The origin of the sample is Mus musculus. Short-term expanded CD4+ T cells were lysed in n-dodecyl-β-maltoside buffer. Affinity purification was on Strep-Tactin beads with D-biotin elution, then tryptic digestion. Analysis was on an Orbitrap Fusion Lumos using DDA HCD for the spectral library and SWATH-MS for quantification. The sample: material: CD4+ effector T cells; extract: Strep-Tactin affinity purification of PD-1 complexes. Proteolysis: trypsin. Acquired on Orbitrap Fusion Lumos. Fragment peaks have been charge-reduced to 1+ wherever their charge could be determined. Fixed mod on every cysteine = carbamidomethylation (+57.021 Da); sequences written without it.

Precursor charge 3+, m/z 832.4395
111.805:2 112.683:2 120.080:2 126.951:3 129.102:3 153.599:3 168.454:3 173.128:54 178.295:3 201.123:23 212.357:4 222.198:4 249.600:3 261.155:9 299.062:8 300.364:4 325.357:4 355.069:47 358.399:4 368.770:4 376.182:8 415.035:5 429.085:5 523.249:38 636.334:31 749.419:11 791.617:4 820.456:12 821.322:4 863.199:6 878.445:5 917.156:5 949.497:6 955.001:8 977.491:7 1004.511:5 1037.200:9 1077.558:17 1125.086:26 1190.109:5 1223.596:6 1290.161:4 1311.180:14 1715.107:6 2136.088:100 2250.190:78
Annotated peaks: {"imm F": 120.08, "y1-18": 129.10, "a2": 173.13, "b2": 201.12, "y2": 261.16, "y3": 376.18, "y4": 523.25, "y5": 636.33, "y6": 749.42, "y7": 820.46, "y8": 949.50, "y9": 1077.56}
Call: SLDLLEQQHQLIQEALIFDNK
Match probability: 0.99
Modifications: none | Error: -4.0 ppm | Intensity explained: 35% | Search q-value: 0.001 | Source protein: Alpha-actinin-4 (Actn4, P57780) | Neutral mass: 2494.297 Da | Specificity: one end was not made by the enzyme | Order taken from the database: S1-L2, D3-I12, N20-K21